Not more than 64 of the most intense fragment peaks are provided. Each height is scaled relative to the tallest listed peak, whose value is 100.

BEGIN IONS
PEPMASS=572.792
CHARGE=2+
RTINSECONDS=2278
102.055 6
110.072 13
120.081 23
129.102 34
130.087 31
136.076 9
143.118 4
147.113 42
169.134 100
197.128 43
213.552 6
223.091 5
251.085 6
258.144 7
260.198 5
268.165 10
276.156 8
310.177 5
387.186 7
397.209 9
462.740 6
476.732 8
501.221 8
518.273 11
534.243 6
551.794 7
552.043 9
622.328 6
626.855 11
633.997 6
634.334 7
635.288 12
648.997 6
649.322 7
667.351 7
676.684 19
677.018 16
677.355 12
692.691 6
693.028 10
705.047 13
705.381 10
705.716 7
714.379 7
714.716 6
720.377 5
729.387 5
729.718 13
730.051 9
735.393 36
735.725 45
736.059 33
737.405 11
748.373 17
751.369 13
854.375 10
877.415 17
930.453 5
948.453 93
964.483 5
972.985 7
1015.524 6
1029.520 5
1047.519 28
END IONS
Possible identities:
  PVAELTEEEK, 99%
Monoisotopic mass: 1143.5659 Da | Share of listed intensity explained: 49% | Bond coverage: 8 of 9 | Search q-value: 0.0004 | Neutral mass: 1143.569 Da | Residues the ladder does not order: none
Labelled peaks:
102.055  immonium E
129.102  y1-H2O
130.087  y1-NH3
147.113  y1
169.134  a2
197.128  b2
258.144  y2-H2O
268.165  b3
276.156  y2
387.186  y3-H2O
397.209  b4
534.243  y4
635.288  y5
748.373  y6
877.415  y7
948.453  y8
1047.519  y9

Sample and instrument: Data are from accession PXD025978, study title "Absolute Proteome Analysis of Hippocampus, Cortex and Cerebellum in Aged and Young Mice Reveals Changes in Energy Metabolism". The sample comes from Mus musculus. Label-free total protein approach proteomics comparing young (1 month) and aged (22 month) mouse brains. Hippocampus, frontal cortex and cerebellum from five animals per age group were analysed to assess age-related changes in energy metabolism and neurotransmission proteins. Recorded for this sample: strain: C57BL/10J; extract: SDS lysate, MED FASP LysC and trypsin digest. The digesting enzyme was trypsin. Mass spectrometer: Q Exactive HF. Fragmentation method: HCD.